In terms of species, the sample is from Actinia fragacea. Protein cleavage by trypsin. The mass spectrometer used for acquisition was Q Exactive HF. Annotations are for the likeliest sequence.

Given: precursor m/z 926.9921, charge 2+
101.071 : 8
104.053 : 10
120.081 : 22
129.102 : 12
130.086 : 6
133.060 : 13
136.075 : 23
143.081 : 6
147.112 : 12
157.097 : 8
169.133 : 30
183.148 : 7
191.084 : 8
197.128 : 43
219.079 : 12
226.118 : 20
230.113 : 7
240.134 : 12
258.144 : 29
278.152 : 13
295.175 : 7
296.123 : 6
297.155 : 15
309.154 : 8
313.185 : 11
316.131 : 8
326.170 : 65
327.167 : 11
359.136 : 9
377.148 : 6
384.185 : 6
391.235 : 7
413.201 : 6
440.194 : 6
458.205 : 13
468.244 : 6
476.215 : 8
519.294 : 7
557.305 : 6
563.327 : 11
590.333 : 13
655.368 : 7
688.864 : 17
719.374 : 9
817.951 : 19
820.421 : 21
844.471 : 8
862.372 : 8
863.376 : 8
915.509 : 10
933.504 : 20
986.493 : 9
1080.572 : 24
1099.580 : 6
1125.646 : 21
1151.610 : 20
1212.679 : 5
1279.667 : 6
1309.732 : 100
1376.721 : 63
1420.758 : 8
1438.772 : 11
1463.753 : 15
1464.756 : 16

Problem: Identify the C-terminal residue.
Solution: Residue: lysine (K).

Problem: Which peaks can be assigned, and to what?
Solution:
147.11  y1 +K
844.47  y7
915.51  y8 +A
1125.65  y10 +PL
563.33  y10(2+)
1212.68  y11 +S
1309.73  y12 +P
655.37  y12(2+)
1438.77  y13 +E
817.95  y15(2+) +PV
219.08  b2 +SM
316.13  b3 +P
129.10  y1-18
130.09  y1-17
258.14  y2-18
1420.76  y13-18
191.08  a2
313.19  internal ALQ
326.17  internal PVE
413.20  internal VEPS
101.07  imm. Q
104.05  imm. M

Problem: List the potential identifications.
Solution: SMPVEPSPLALQDLVEK - 99%

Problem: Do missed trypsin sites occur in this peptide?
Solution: Count: 0.

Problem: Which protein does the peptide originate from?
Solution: Protein transport protein Sec31A (LOC116289901, A0A6P8HC51, Actinia tenebrosa), residues 741 to 757.

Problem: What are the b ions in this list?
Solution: b2 and b3.

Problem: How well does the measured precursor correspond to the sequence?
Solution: m/z (calc) = 926.9899; error = +2.4 ppm.